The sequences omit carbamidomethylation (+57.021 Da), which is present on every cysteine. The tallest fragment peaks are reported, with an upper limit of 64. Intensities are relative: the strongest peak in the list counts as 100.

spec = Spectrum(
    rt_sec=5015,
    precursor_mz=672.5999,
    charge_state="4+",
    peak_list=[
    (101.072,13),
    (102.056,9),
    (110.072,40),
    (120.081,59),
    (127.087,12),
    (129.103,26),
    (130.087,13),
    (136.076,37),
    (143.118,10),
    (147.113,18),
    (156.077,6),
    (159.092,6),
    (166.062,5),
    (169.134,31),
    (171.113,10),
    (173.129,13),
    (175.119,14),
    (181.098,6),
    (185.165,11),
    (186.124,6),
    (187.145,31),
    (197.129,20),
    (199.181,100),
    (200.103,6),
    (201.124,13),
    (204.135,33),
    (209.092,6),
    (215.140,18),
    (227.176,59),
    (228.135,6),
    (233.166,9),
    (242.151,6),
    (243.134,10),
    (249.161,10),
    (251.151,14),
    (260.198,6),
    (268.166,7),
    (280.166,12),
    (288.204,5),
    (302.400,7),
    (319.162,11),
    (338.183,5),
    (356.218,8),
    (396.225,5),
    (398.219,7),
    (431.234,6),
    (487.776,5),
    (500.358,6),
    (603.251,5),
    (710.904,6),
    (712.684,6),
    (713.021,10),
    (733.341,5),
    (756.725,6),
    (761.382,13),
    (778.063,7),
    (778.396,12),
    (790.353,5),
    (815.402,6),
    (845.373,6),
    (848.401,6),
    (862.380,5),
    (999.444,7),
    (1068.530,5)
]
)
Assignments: y1 +K at 147.113, y2 +G at 204.135, y3 +D at 319.162, y7 at 733.341, y8 +E at 862.380, y9 +H at 999.444, y15^2 at 848.401, y19^2 at 1068.530, y19^3 at 712.684, y21^3 +PV at 778.063, b2 +IL at 227.176, b3 +E at 356.218, y1-H2O at 129.103, y1-NH3 at 130.087, y2-H2O at 186.124, a2 at 199.181, internal PVA at 268.166, internal ISH at 338.183, internal PVAQ at 396.225, imm(Q) at 101.072, imm(E) at 102.056, imm(H) at 110.072, y19^3 M+1 at 713.021, y21^3 M+1 at 778.396
Sequence: ILEPVAQQISHLVIM[Oxidation]HEEGEVDGK
Certainty: 0.90
Lower-ranked matches: n/a
Modified residues: oxidation on M15; Molecular formula: C117H191N31O39S; Calculated mass: 2686.3636 Da; Precursor error: +2.6 ppm; Explained intensity: 47%; Bonds covered: 10 of 23; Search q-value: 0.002; From protein: Vinculin (VCL, P18206); Cleavage: one end was not made by the enzyme

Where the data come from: The sample originates from Homo sapiens. The study develops a data-independent acquisition workflow for antibody-enriched diGly (ubiquitin remnant) peptides and applies it to TNF signaling and the circadian ubiquitinome in human cell lines. The peptides result from digestion with trypsin. Tandem mass spectra were obtained on Q Exactive by means of HCD fragmentation.